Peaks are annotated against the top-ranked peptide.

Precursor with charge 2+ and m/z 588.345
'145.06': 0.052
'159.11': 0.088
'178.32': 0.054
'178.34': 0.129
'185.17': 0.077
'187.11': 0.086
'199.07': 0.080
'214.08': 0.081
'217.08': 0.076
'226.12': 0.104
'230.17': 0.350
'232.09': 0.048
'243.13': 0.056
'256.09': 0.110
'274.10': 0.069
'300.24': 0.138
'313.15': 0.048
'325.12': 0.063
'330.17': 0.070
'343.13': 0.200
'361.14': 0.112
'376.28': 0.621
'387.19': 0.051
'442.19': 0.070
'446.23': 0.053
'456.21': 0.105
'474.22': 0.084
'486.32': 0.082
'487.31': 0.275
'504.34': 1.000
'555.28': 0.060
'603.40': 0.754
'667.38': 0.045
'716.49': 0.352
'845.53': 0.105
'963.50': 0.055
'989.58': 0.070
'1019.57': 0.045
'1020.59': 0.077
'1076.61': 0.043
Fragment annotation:
y1 +K[+229.1629] 376.28
y2 +Q 504.34
y3 +V 603.40
y4 +L 716.49
y5 +E 845.53
y7 +GS 989.58
y8 +S 1076.61
b2 +VS 187.11
y2-18 486.32
y2-17 487.31
b3-18 226.12
b4-18 313.15
b5-18 442.19
b6-18 555.28
a2 159.11
internal SG 145.06
internal SE-18 199.07
internal SGS-18 214.08
internal SE 217.08
internal SGS 232.09
internal EL 243.13
internal GSE-18 256.09
internal GSE 274.10
internal SEL 330.17
internal SGSE 361.14
internal GSEL 387.19
cleaved tag 230.17
Candidates:
  VSGSELVQK[+229.1629] [0.99]
Modified residues: a TMT 6/10/11-plex tag on K9
Calculated mass: 1174.6760 Da
Matched intensity: 81%
Cleavages seen: 7 of 8
Protein: 26S proteasome regulatory subunit 8 (PSMC5, P62195)
Organism: Homo sapiens
Order not shown by the fragments: G3-S4

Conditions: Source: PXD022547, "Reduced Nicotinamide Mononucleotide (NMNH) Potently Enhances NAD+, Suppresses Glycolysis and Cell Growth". Species of origin: Homo sapiens. The sample: material: cultured cells. The protease used was trypsin. The peptide ions were fragmented by HCD; the mass spectrometer was Orbitrap Fusion Lumos.